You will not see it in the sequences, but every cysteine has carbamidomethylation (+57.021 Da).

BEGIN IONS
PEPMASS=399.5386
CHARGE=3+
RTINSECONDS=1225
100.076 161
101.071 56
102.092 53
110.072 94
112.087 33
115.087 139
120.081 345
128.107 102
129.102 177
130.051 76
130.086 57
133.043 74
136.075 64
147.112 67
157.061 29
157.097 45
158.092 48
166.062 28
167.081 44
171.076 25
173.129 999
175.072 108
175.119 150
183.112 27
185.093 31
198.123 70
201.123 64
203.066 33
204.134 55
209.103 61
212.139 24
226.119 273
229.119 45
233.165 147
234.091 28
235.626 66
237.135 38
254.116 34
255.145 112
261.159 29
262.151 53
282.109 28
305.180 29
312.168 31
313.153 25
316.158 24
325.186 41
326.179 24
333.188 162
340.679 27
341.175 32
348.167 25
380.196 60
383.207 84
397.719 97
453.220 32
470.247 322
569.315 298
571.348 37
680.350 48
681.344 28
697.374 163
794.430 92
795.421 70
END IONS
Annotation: 175.12 = y(1); 262.15 = y(2); 333.19 = y(3); 470.25 = y(4); 235.63 = y(4)^2; 569.32 = y(5); 697.37 = y(6); 794.43 = y(7); 397.72 = y(7)^2; 201.12 = b(2); 158.09 = y(1)-17; 316.16 = y(3)-17; 453.22 = y(4)-17; 680.35 = y(6)-17; 340.68 = y(6)-17^2; 183.11 = b(2)-18; 173.13 = a(2); 157.10 = SP-28 internal; 167.08 = SP-18 internal; 175.07 = DS-28 internal; 185.09 = SP internal; 198.12 = PQ-28 internal; 203.07 = DS internal; 209.10 = HA internal; 226.12 = PQ internal; 229.12 = LD internal; 237.14 = VH internal; 313.15 = SPQ internal; 325.19 = PQV internal; 101.07 = imm Q; 110.07 = imm H; 112.09 = imm R-17
Leading candidate: SLDSPQVHASR (confidence 99%)
Elemental formula: C49H81N17O18; Calculated monoisotopic mass: 1195.5945 Da; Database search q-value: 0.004; Measured neutral mass: 1195.594 Da; Residues whose order the peaks leave open: S1-L2, D3-S4

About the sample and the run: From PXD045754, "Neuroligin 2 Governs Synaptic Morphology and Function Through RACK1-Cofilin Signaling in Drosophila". Organism(s): Drosophila melanogaster. The study asks how Drosophila Neuroligin 2 (DNlg2) controls F-actin assembly at the neuromuscular junction. Mass spectrometry was used to find DNlg2-interacting proteins. One experiment used GFP-Trap pull-down of EGFP-tagged DNlg2 against a GFP-only control. The other used GST pull-downs of the extracellular and intracellular DNlg2 fragments incubated with adult fly head lysate. Sample conditions: extract: affinity pull-down. The proteins underwent trypsin digestion. Which instrument and fragmentation? Q Exactive and HCD.